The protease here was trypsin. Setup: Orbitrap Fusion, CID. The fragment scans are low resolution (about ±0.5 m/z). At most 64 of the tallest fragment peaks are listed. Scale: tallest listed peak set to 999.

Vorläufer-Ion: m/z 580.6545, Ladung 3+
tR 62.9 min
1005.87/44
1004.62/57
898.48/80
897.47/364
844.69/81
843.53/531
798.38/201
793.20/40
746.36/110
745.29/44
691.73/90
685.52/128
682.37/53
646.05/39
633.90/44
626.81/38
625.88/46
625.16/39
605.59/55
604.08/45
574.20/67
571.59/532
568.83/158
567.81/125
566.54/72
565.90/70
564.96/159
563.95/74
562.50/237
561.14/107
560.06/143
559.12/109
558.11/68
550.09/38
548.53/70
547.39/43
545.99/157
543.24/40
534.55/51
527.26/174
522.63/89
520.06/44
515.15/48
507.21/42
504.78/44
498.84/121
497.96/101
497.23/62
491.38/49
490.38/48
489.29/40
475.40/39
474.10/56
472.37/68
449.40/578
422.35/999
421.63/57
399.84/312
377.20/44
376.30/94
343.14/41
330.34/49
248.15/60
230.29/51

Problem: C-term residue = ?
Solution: Arginine, symbol R.

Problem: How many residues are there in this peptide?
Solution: 13 residues in total.

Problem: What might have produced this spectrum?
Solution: (tmt)-EDPNLVPSISNK(ac)R (confidence 99%)

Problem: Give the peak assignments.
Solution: b5^2 = 399.84, y7^2 = 422.35, b6^2 = 449.40, b2 = 474.10, b7^2 = 497.96, a3 = 543.24, y11^2 = 633.90, b4 = 685.52, y12^2 = 691.73, y6 = 746.36, b5 = 798.38, y7 = 843.53, y7 13C = 844.69, b6 = 897.47, b6 13C = 898.48

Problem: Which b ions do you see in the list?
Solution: b2, b4, b5, b6 and b7.

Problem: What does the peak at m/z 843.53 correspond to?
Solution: m/z 843.53 represents y7, namely the last 7 residues (PSISNKR), charge 1+.

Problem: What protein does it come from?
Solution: Cytochrome c oxidase subunit 5B, mitochondrial (COX5B, P10606), residues 75 to 87.